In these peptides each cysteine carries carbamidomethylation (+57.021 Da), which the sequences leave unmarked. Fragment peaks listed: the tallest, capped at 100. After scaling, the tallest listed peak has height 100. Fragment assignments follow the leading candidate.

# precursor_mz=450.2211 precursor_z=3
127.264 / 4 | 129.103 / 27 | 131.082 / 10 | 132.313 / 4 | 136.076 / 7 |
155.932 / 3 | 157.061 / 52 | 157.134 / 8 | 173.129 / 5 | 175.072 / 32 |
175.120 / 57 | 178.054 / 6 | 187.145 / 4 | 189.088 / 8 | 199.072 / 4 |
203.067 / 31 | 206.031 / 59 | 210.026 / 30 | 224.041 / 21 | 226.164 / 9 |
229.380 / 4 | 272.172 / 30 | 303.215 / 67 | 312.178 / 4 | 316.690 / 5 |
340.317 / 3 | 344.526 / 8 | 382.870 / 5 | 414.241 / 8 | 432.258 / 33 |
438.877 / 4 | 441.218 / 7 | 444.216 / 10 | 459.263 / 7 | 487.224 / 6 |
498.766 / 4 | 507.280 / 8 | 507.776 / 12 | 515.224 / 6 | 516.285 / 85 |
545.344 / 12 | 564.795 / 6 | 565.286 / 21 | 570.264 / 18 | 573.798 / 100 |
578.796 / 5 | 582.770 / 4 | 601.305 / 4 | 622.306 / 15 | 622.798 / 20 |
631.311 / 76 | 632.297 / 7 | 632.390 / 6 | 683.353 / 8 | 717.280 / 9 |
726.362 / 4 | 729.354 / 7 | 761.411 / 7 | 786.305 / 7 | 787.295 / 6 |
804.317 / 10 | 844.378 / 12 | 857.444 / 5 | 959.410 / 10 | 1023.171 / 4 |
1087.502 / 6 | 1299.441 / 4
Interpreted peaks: 175.120 is y1; 303.215 is y2; 432.258 is y3; 545.344 is y4; 316.690 is y5++; 761.411 is y6; 459.263 is y7++; 516.285 is y8++; 344.526 is y8+++; 573.798 is y9++; 382.870 is y9+++; 631.311 is y10++; 203.067 is b2; 717.280 is b6; 804.317 is b7; 507.280 is y8-H2O++; 507.776 is y8-NH3++; 564.795 is y9-H2O++; 565.286 is y9-NH3++; 622.306 is y10-H2O++; 622.798 is y10-NH3++; 786.305 is b7-H2O; 787.295 is b7-NH3; 175.072 is a2; 444.216 is precursor-H2O+++; 487.224 is internal NRES; 515.224 is internal DNRE
Interpretation: SDDNRESLEKR
ID confidence: very strong
Modifications: none
Molecular formula: C52H89N19O23
Calculated mass: 1347.6379 Da
Mass error: +2.7 ppm
Protein match: UMP-CMP kinase (CMPK1, P30085)
Species: Homo sapiens

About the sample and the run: The sample under study is from Homo sapiens. Conditions of this sample: material: conditioned medium; extract: GFP-trap immunoprecipitation after DTBP cross-linking. Protein digestion was performed with trypsin. Instrument: Q Exactive HF; fragmentation: HCD.